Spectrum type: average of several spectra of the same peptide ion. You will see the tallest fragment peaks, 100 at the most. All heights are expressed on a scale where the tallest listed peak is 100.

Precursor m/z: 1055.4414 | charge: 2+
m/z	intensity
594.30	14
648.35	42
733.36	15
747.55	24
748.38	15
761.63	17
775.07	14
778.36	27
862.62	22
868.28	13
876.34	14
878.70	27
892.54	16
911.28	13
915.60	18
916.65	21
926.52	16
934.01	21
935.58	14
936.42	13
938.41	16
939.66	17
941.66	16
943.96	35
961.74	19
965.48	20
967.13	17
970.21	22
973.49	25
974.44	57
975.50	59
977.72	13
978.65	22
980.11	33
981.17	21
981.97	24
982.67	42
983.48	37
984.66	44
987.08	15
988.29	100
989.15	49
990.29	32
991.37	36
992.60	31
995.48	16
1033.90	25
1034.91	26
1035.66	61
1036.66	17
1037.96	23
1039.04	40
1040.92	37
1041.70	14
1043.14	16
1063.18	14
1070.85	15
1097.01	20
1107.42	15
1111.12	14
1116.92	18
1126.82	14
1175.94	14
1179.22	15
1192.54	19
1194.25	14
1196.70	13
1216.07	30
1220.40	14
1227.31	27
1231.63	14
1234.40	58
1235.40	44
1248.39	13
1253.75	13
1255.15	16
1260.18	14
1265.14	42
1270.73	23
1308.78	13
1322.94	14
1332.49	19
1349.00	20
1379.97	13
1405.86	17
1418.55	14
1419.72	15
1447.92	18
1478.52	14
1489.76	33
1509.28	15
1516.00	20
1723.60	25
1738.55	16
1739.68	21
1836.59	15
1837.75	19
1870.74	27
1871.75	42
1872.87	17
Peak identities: y5 (648.35), y8 +EDV (991.37), y10 +NE (1234.40), y15 2+ (911.28), y16 2+ +M(+15.99) (984.66), b5 (594.30), b7 +S(+79.97)D (876.34), b10 +NEE (1248.39), b15 (1836.59), y11-NH3 (1332.49), y12-H3PO4 (1418.55), y13-H3PO4 (1489.76), y15-H3PO4 (1723.60), y16-H3PO4 (1870.74), b7-H3PO4 (778.36), b15-H3PO4 (1738.55), b16-H3PO4 (1837.75), y10 isotope (1235.40), y12-H3PO4 isotope (1419.72)
Match: (+28.03)-LM(+15.99)YAAS(+79.97)DNEEDVMQDVK(+28.03), probability 99%
Calculated monoisotopic mass: 2108.8683 Da; Matched intensity: 21%; Protein match: Nuclear pore complex protein NUP96 (NUP96, Q8LLD0); Residues: 518-534; Species: Arabidopsis thaliana

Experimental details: Organism(s): Arabidopsis thaliana. Fragmentation mode: CID. MS2 resolution: low (0.5 m/z tolerance).